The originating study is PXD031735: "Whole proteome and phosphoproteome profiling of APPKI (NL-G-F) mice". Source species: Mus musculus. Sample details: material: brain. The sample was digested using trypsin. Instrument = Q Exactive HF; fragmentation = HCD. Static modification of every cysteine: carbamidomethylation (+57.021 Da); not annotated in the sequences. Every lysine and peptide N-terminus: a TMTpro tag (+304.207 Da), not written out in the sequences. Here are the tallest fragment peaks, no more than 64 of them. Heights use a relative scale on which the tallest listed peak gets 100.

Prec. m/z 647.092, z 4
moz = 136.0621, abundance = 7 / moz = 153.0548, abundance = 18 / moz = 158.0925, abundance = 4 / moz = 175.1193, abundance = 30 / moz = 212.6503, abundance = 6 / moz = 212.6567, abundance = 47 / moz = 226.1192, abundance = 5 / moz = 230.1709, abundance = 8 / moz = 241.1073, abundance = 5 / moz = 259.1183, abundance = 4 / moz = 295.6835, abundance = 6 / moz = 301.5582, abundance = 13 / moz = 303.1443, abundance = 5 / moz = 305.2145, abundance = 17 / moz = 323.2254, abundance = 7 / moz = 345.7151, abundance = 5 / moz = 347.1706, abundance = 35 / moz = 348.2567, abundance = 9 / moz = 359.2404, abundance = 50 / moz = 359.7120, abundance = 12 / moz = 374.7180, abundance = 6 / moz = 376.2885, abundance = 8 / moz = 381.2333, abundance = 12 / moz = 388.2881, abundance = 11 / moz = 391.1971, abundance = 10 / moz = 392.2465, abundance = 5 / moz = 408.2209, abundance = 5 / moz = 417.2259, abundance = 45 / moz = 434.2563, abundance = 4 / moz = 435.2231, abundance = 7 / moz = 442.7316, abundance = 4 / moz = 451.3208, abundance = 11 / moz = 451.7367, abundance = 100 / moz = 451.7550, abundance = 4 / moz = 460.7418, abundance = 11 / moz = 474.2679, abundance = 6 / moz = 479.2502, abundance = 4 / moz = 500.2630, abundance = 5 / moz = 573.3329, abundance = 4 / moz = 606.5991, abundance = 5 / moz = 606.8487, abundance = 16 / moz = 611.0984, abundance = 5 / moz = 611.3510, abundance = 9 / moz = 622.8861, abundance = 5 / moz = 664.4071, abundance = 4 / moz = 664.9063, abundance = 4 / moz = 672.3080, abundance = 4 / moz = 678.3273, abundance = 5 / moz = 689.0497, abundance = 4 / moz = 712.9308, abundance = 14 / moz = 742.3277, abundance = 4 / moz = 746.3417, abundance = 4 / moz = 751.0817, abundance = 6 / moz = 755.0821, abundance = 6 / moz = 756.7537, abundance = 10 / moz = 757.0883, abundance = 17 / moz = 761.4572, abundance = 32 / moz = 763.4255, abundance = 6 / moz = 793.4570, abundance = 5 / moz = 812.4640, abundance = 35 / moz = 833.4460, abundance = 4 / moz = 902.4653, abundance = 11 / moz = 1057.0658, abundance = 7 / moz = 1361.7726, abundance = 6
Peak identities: 175.1193 -> y1 | 359.2404 -> y3 | 474.2679 -> y4 | 812.4640 -> y8 | 622.8861 -> y9^2 | 793.4570 -> y12^2 | 295.6835 -> b2^2 | 359.7120 -> b3^2 | 833.4460 -> b4 | 417.2259 -> b4^2 | 158.0925 -> y1-NH3 | 761.4572 -> y12-CH4SO^2 | 573.3329 -> b2-NH3 | 408.2209 -> b4-H2O^2 | 902.4653 -> b5-H3PO4 | 451.7367 -> b5-H3PO4^2 | 500.2630 -> b6-H3PO4^2 | 226.1192 -> int(PGA) | 305.2145 -> whole tag
Ranking:
1. REQDS[+79.9663]PPM[+15.9949]KPGALDAIR 99%
Mods: phosphorylation on S5 and oxidation on M8 | Formula: C95[13C]14H184N27[15N]4O36PS | Bond coverage: 9 of 16 | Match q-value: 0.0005 | Protein: Reticulon-1 (Rtn1, Q8K0T0) | Order not shown by the fragments: R1-E2, P6-M8, P10-L13, A15-I16